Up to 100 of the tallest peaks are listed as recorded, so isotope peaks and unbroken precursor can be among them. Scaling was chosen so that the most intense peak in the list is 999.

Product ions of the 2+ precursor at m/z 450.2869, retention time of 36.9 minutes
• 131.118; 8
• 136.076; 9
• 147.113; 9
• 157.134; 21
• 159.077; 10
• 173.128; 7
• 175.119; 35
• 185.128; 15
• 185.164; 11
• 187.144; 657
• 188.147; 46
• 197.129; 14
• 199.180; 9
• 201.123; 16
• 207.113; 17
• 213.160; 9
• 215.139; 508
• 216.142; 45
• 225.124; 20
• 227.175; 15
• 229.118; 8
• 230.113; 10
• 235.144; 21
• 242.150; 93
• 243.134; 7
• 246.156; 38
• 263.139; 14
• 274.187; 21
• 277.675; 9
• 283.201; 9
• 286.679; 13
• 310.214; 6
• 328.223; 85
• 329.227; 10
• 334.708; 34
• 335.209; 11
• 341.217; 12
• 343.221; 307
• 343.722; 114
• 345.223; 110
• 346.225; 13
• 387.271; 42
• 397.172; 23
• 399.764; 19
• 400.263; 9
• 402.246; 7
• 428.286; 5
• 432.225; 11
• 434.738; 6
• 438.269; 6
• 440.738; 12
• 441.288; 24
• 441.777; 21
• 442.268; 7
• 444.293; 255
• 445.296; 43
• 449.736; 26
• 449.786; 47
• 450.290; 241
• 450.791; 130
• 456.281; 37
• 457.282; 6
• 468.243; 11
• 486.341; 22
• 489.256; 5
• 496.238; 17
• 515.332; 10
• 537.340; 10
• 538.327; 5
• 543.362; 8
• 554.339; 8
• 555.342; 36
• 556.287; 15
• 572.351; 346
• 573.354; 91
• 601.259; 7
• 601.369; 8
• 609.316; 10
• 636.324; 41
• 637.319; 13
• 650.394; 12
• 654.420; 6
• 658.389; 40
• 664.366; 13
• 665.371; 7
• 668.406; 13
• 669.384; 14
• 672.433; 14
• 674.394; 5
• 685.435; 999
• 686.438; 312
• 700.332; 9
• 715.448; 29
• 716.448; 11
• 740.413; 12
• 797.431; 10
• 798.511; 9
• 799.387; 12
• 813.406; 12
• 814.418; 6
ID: TILQVVAR, probability 0.99
Calculated monoisotopic mass: 898.5600 Da; Bond coverage: 7 of 7; Precursor neutral mass: 898.559 Da; Residues whose order the peaks leave open: none
Peak annotations: 175.12: y(1) | 187.14: a(2) | 188.15: a(2) isotope | 197.13: b(2)-H2O | 199.18: int IL-CO | 215.14: b(2) | 216.14: b(2) isotope | 227.18: int IL | 242.15: int LQ | 246.16: y(2) | 286.68: y(5)++ | 310.21: b(3)-H2O | 328.22: b(3) | 329.23: b(3) isotope | 334.71: y(6)-NH3++ | 335.21: y(6)-NH3++ isotope | 341.22: int LQV | 343.22: y(6)++ | 343.72: y(6)++ isotope | 345.22: y(3) | 346.23: y(3) isotope | 399.76: y(7)++ | 400.26: y(7)++ isotope | 428.29: a(4) | 438.27: b(4)-H2O | 441.78: p-NH3++ | 444.29: y(4) | 445.30: y(4) isotope | 450.29: p++ | 450.79: p++ isotope | 456.28: b(4) | 457.28: b(4) isotope | 537.34: b(5)-H2O | 538.33: b(5)-NH3 | 572.35: y(5) | 573.35: y(5) isotope | 654.42: b(6) | 668.41: y(6)-NH3 | 685.44: y(6) | 686.44: y(6) isotope

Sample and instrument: Conditions of this sample: run type: standard. Fragment ions were generated by HCD. Origin: chemical peptide synthesis.